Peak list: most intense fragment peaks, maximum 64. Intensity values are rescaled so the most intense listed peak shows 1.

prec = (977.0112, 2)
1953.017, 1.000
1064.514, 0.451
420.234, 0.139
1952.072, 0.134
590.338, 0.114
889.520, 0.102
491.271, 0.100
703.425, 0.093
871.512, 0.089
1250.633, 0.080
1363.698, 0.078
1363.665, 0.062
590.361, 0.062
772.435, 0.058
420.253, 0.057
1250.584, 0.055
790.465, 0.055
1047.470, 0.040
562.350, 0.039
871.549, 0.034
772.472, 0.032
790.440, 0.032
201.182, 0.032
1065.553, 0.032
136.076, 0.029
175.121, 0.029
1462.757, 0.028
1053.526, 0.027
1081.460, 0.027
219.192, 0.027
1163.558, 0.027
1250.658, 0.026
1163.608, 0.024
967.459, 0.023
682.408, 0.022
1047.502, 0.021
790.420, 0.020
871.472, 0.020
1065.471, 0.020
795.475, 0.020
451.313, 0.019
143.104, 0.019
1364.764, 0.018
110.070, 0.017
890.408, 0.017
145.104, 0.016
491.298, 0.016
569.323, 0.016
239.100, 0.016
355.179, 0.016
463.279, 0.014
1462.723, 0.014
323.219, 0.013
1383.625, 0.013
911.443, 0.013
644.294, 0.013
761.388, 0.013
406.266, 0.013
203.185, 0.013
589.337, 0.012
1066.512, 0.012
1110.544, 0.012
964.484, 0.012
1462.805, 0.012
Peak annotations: 175.121 = y1+; 967.459 = y8+; 1064.514 = y9+; 1163.558 = y10+; 1250.633 = y11+; 1363.698 = y12+; 1462.757 = y13+; 420.234 = b1+; 491.271 = b2+; 590.338 = b3+; 703.425 = b4+; 790.465 = b5+; 889.520 = b6+; 1047.502 = y9-NH3+; 772.435 = b5-H2O+; 871.512 = b6-H2O+; 463.279 = a2+; 562.350 = a3+; 1953.017 = parent+; 136.076 = Y immonium
Top hit: (+304.21)-DAVISVPPYFGQAER
Probability: 99%
Elemental formula: C82[13C]7H137N22[15N]O26
Calculated mass: 1952.0310 Da
Matched intensity: 69%
Order not shown by the fragments: P8-E14

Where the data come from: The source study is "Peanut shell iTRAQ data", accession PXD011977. The sample under study is from Arachis hypogaea. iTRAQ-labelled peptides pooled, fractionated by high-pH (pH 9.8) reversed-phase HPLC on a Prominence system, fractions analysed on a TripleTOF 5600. The sample was digested using trypsin. Data were collected on TripleTOF 5600.